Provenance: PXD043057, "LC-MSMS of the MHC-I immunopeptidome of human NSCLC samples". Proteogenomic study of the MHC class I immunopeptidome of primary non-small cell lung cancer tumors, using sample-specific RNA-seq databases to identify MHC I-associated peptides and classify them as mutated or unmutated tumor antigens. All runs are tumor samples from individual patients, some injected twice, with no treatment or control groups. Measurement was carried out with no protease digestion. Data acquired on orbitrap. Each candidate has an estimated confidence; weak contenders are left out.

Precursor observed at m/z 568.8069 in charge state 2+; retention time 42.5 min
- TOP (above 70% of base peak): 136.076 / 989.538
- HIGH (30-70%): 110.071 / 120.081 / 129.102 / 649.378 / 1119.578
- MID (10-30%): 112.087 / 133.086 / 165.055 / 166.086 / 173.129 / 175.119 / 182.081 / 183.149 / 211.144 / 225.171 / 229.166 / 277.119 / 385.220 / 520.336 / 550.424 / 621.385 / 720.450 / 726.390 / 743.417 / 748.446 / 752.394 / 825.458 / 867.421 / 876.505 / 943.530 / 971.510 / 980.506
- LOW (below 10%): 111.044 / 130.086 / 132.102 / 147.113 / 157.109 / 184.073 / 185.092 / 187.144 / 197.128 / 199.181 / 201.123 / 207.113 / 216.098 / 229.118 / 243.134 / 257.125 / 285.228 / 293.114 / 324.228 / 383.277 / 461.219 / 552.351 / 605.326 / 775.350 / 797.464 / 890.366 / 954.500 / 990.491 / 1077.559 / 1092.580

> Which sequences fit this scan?
RIDTTRVEF
Confidence in the match: very high, 99%

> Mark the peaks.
[(120.081, "immonium F"), (166.086, "y1"), (726.390, "b6-NH3"), (752.394, "y6"), (867.421, "y7"), (980.506, "y8"), (385.220, "b3"), (743.417, "b6"), (277.119, "y2-H2O"), (112.087, "immonium R-NH3"), (825.458, "b7-NH3"), (954.500, "b8-NH3")]

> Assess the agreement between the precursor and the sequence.
The computed m/z is 568.8066; the error is therefore +0.6 ppm.

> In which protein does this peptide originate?
Protein C-mannosyl-transferase DPY19L3 (DPY19L3, Q6ZPD9), residues 199 to 207.

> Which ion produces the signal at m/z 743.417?
At m/z 743.417 the ion is b6, which denotes the first 6 residues (RIDTTR), charge 1+.

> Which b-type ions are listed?
b3 and b6.